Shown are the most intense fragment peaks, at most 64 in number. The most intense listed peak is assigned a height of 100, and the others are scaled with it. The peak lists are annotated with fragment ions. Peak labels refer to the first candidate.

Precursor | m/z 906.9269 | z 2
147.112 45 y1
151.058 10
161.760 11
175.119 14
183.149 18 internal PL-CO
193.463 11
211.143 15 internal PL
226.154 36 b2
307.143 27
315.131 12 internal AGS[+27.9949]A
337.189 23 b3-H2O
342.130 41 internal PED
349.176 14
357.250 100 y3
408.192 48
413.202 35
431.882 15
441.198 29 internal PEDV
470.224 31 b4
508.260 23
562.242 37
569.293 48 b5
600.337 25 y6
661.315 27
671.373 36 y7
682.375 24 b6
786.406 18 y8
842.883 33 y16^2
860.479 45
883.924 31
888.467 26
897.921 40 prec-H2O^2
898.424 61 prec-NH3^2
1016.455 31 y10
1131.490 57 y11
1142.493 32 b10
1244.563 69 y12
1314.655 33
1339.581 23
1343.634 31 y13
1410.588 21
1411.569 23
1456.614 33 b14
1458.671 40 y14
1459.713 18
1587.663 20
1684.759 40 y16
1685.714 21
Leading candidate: KPEDVLDDDDAGS[+27.9949]APLK [high]
Elemental formula: C76H121N19O32 | Theoretical neutral mass: 1811.8425 Da | Share of listed intensity explained: 64% | Measured neutral mass: 1811.839 Da | Residues whose order the peaks leave open: G12-A14, P15-L16

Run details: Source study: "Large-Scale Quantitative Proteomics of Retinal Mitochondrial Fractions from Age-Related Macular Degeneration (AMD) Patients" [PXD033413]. Derived from Homo sapiens. The sample: material: retinal pigment epithelium, organelle-enriched fraction; clinical group: no AMD (Minnesota Grading System stage 1). Digestion enzyme: trypsin. Mass spectrometer used: Orbitrap Fusion Lumos.